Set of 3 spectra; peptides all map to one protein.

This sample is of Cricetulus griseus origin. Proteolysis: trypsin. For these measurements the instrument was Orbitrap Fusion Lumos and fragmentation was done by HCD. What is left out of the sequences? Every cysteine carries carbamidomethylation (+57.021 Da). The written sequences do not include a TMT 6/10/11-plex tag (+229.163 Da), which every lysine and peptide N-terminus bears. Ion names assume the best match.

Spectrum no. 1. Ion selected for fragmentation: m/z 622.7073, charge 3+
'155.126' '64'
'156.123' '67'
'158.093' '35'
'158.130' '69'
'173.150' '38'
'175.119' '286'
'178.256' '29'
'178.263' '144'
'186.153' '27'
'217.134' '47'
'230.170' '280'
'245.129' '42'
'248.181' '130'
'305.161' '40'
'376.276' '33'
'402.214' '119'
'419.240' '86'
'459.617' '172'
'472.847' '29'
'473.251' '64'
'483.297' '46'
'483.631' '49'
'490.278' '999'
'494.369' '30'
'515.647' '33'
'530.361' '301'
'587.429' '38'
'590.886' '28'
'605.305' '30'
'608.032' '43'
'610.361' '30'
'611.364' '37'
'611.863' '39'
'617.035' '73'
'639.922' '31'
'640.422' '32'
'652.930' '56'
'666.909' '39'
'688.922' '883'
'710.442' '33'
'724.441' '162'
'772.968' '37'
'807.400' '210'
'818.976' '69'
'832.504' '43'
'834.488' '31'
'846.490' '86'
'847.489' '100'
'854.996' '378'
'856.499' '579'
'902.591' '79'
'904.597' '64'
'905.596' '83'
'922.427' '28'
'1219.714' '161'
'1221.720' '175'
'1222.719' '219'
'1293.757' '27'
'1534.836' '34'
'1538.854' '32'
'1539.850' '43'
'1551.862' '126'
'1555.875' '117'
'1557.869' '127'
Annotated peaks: y1-NH3+ 158.093; y1+ 175.119; int PF-CO 217.134; cleaved tag 230.170; int PF 245.129; y2-NH3+ 305.161; y3-NH3+ 402.214; y3+ 419.240; b2++ 472.847; y4-NH3+ 473.251; y4+ 490.278; b3++ 530.361; b1+ 587.429; y5+ 605.305; p-NH3+++ 617.035; b6++ 688.922; b7++ 724.441; b8++ 772.968; y7+ 807.400; y8+ 922.427
Likeliest peptide: KKDTTDAPFR (almost certain)

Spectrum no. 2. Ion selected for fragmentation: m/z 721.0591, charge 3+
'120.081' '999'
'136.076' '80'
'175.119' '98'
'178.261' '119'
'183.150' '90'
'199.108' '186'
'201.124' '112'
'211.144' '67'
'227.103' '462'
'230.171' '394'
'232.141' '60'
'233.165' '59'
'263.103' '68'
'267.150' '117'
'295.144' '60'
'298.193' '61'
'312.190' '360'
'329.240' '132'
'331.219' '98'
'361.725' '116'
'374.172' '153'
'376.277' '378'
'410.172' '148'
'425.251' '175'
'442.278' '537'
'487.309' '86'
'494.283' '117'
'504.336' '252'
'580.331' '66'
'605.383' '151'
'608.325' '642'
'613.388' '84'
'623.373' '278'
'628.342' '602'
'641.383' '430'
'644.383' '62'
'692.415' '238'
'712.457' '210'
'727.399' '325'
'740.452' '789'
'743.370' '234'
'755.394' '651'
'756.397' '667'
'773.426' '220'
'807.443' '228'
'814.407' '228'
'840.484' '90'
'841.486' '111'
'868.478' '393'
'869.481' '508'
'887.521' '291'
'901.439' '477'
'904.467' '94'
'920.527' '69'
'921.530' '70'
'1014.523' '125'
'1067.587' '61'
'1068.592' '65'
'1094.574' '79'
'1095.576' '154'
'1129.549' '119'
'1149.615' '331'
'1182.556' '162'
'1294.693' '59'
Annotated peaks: F immonium 120.081; Y immonium 136.076; cleaved tag 230.171; b1+ 331.219; int PEF 374.172; y1+ 376.277; y2-NH3+ 487.309; b2+ 494.283; y2+ 504.336; a3+ 580.331; y3+ 605.383; b3+ 608.325; y4+ 692.415; a4+ 727.399; b4+ 755.394; y5+ 807.443; a5+ 840.484; b5+ 868.478; y6+ 920.527; y6+ isotope 921.530; y7+ 1067.587; y7+ isotope 1068.592; b7+ 1094.574
Likeliest peptide: TYNFLPEFLDSTQK (almost certain)
Another precursor seems to contribute: VNPTVFFDISADGEPLGR, charge 3, m/z 721.71; its peaks: y1+ 175.119; y2+ 232.141; y4+ 442.278; y6+ 628.342; b4+ 641.383; b5+ 740.452; y7+ 743.370; y8+ 814.407; b6+ 887.521; y9+ 901.439; y10+ 1014.523; y11+ 1129.549; b8+ 1149.615

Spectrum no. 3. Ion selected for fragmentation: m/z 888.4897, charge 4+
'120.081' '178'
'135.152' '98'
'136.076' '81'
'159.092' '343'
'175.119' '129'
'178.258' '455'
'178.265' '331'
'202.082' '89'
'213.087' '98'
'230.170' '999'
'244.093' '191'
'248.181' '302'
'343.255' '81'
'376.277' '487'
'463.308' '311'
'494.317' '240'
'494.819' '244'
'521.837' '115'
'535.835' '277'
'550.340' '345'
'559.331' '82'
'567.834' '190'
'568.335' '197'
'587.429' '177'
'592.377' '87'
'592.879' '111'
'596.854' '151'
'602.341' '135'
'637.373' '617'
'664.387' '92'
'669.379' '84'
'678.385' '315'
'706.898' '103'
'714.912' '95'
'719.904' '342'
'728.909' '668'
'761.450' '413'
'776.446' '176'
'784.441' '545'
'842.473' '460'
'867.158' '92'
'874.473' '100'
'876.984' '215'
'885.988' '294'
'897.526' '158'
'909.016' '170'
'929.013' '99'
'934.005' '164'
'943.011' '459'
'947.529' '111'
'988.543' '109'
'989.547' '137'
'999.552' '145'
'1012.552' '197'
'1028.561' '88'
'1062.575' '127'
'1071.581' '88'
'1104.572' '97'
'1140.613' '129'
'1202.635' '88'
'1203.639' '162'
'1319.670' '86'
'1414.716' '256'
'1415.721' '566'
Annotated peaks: F immonium 120.081; Y immonium 136.076; int NS 202.082; cleaved tag 230.170; int QD 244.093; y1+ 376.277; y2+ 463.308; y3+ 550.340; b6++ 596.854; y4+ 637.373; b7-H2O++ 669.379; b7++ 678.385; b8-H2O++ 719.904; b8++ 728.909; b9-H2O++ 776.446; y5+ 784.441; b10++ 842.473; b11-H2O++ 876.984; b11++ 885.988; y6+ 897.526; b12-H2O++ 934.005; b12++ 943.011; b13++ 999.552; y7+ 1012.552; b15-H2O++ 1062.575; b15++ 1071.581; y8+ 1140.613
Likeliest peptide: FKLEESYTLNSNLGSLGVQDLFSSSK (almost certain)

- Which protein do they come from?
  Leukocyte elastase inhibitor (Serpinb1, G3GWX6).

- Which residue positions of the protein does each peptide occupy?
  TYNFLPEFLDSTQK (97-110), KKDTTDAPFR (177-186), FKLEESYTLNSNLGSLGVQDLFSSSK (276-301).

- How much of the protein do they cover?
  Covered residues: 50/379 (13%).